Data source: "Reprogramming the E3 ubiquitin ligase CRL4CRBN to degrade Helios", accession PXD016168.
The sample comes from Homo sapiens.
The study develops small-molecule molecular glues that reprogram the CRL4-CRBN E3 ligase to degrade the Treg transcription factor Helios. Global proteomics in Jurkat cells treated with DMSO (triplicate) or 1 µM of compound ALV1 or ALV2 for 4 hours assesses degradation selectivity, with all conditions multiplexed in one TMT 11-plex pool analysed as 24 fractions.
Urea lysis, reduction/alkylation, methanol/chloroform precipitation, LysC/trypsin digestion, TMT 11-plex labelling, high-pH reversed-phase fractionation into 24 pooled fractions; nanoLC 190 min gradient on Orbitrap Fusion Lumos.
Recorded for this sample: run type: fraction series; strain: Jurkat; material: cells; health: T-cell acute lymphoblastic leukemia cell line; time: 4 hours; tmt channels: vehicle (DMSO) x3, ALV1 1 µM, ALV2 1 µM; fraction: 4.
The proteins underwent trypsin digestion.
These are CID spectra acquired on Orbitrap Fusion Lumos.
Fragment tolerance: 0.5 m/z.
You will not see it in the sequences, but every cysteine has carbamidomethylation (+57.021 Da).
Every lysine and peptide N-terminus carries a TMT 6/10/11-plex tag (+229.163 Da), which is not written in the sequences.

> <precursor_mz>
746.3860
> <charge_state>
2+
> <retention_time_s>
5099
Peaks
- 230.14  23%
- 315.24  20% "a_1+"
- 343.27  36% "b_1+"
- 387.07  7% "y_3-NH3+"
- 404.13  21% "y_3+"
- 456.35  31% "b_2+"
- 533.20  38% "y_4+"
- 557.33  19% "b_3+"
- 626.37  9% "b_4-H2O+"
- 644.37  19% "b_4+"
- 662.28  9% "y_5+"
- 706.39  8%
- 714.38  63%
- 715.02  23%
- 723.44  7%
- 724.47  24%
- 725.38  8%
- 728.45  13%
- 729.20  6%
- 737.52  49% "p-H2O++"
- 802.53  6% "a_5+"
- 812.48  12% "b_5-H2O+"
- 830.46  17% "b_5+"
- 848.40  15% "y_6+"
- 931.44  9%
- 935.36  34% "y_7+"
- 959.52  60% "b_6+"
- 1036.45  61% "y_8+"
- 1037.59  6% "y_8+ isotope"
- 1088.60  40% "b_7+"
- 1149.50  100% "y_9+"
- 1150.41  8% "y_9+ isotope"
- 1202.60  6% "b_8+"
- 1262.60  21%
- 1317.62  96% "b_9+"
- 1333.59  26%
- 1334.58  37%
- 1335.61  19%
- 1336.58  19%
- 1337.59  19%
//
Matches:
#1 ILTSWEENDR - 99%
PTMs: only the fixed ones; Formula: C62[13C]4H103N16[15N]O22; Calculated mass: 1490.7568 Da; Precursor error: +0.4 ppm; Bond coverage: 9 of 9; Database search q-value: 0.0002; Source protein: Serine/threonine-protein phosphatase 6 regulatory subunit 1 (PPP6R1, Q9UPN7); Residues: 443-452; Organism: Homo sapiens; Order taken from the database: none